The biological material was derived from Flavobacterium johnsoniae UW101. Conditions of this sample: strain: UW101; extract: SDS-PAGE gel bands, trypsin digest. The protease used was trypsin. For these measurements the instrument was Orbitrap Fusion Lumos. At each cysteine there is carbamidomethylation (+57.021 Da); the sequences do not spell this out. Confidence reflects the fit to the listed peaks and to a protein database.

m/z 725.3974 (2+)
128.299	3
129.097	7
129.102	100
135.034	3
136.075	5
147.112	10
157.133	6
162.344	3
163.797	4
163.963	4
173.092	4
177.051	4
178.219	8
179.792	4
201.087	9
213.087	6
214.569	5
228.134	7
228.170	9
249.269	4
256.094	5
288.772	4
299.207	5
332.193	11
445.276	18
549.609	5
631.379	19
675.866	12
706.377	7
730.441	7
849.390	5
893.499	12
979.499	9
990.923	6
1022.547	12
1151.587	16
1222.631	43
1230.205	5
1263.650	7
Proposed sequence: VKAEEYVSVLGQK
Estimated confidence: 0.99
Mods: none
Theoretical neutral mass: 1448.7875 Da
Precursor error: -5.0 ppm
Share of listed intensity explained: 71%
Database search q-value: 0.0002
Protein: DUF541 domain-containing protein (Fjoh_4501, A5FBC4)
Position in protein: 161-173
Taxon: Flavobacterium johnsoniae
Stretches of unproven order: S8-V9, G11-Q12
Identified fragments: y1 at 147.112, y3 at 332.193, y4 at 445.276, y6 at 631.379, y7 at 730.441, y8 at 893.499, y9 at 1022.547, y10 at 1151.587, y11 at 1222.631, y12^2 at 675.866, b2 at 228.170, b3 at 299.207, y1-H2O at 129.102, int(AE-CO) at 173.092, int(AE) at 201.087, imm(Y) at 136.075